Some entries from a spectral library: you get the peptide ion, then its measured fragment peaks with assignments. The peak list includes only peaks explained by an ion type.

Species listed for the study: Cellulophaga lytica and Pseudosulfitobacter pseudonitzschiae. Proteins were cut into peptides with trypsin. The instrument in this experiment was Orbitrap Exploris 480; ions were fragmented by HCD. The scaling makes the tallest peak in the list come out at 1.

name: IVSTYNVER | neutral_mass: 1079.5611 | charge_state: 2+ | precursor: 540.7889
175.1191 0.136 y1
185.1648 0.493 a2
213.1604 0.148 b2
517.2719 0.058 y4
680.3387 0.116 y5
781.3842 0.109 y6
868.4170 1.000 y7
967.4859 0.143 y8
Chance of being right: 99%

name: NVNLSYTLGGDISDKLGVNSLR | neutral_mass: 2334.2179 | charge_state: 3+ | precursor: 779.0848
136.0758 0.151 Y immonium
186.1237 1.000 a2
200.1390 0.165 int. NL-CO
214.1188 0.519 b2
228.1342 0.153 int. NL
328.1619 0.391 b3
441.2446 0.136 b4
645.3690 0.289 y6
715.8848 0.393 y14 2+
758.4549 0.175 y7
772.4276 0.345 y15 2+
822.9482 0.495 y16 2+
886.5525 0.153 y8
904.4851 0.498 y17 2+
947.9986 0.916 y18 2+
1004.5427 0.261 y19 2+
1053.0382 0.198 y20-NH3 2+
1061.5714 0.561 y20 2+
1088.6134 0.205 y10
1430.7610 0.287 y14
Chance of being right: 99%

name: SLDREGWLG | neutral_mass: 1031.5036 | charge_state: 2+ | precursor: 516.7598
159.0917 0.094 W immonium
173.1285 0.276 a2
189.1234 0.177 y2
201.1237 0.076 b2
422.7033 0.049 b7 2+
472.2521 0.041 b4
479.2438 0.052 b8 2+
601.2960 0.032 b5
717.3725 0.032 y6
816.4010 0.272 a7
826.3864 0.029 b7-H2O
832.3976 0.232 y7
844.3958 1.000 b7
Chance of being right: 99%

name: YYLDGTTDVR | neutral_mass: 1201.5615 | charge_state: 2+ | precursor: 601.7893
136.0757 0.810 Y immonium
175.1192 0.414 y1
274.1875 0.246 y2
299.1393 1.000 a2
327.1337 0.382 b2
387.1880 0.178 int. LDGT
648.3297 0.452 y6
763.3600 0.633 y7
876.4446 0.901 y8
Chance of being right: 99%

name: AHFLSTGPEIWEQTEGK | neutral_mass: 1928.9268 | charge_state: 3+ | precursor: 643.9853
120.0808 0.342 F immonium
129.1023 0.283 y1-H2O
159.0915 0.462 W immonium
204.1341 0.160 y2
209.1032 0.174 b2
356.1710 0.244 b3
430.6942 0.199 y7-NH3 2+
434.2265 0.183 y4
469.2551 0.183 b4
545.2600 0.133 y5-NH3
562.2849 0.251 y5
691.3274 0.592 y6
696.3458 0.242 b7-H2O
714.3563 0.455 b7
877.4059 0.944 y7
940.4517 0.667 b9
990.4974 0.233 y8
1053.5454 1.000 b10
Chance of being right: 99%